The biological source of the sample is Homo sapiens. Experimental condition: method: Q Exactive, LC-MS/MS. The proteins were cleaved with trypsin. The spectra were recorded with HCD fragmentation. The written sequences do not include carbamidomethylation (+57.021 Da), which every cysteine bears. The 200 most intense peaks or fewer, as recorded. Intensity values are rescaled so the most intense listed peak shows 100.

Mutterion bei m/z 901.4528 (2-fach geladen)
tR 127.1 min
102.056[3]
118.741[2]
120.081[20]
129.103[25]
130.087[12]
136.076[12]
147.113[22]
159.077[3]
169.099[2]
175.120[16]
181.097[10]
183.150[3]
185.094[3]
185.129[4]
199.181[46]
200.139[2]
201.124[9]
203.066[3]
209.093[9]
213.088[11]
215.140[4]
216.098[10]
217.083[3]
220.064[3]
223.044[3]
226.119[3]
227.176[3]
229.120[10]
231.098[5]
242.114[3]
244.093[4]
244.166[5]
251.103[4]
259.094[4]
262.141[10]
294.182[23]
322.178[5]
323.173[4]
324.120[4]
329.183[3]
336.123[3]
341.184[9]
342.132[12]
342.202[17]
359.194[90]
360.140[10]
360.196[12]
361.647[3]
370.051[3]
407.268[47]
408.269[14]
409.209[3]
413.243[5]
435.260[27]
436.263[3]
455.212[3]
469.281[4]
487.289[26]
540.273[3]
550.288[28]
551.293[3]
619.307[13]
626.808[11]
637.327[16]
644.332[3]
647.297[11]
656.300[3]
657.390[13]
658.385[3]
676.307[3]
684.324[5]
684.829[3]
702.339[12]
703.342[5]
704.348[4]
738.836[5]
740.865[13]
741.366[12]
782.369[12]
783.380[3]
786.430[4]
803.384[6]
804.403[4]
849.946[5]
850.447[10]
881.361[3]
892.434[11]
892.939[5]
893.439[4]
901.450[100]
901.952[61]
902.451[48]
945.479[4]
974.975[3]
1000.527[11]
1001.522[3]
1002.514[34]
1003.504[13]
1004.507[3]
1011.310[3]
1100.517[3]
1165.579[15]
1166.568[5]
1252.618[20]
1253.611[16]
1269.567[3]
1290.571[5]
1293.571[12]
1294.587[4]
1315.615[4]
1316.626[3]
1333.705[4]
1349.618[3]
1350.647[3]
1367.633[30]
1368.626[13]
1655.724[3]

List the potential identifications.
[Gln->pyro-Glu]-QPLIDSYSEEGLKPDK
Certainty: confident

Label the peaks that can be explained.
imm. E (102.056), y1-H2O (129.103), y1-NH3 (130.087), imm. Y (136.076), y1 (147.113), a2 (181.097), int. PD-CO (185.094), int. LI-CO (199.181), int. ID-CO (201.124), int. DS (203.066), b2 (209.093), int. PD (213.088), int. SE (217.083), int. LI (227.176), int. ID (229.120), int. EE-CO (231.098), int. SY (251.103), int. EE (259.094), y2 (262.141), a3 (294.182), b3 (322.178), y3-H2O (341.184), int. LID (342.202), y3 (359.194), y3 isotope (360.196), a4 (407.268), a4 isotope (408.269), b4 (435.260), b4 isotope (436.263), y4-H2O (469.281), y4 (487.289), b5 (550.288), b5 isotope (551.293), b6-H2O (619.307), y11++ (626.808), b6 (637.327), y6 (657.390), y12++ (684.324), y12++ isotope (684.829), y13++ (740.865), y13++ isotope (741.366), b7-H2O (782.369), y7 (786.430), prec-H2O++ (892.434), prec-H2O++ isotope (892.939), prec-H2O++ 2nd isotope (893.439), prec++ (901.450), prec++ isotope (901.952), prec++ 2nd isotope (902.451), y9 (1002.514), y10 (1165.579), y11 (1252.618), y11 isotope (1253.611), b12 (1315.615), b12 isotope (1316.626), y12-H2O (1349.618), y12 (1367.633), y12 isotope (1368.626)

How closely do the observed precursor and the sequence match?
Calc. m/z 901.4464, error +7.1 ppm.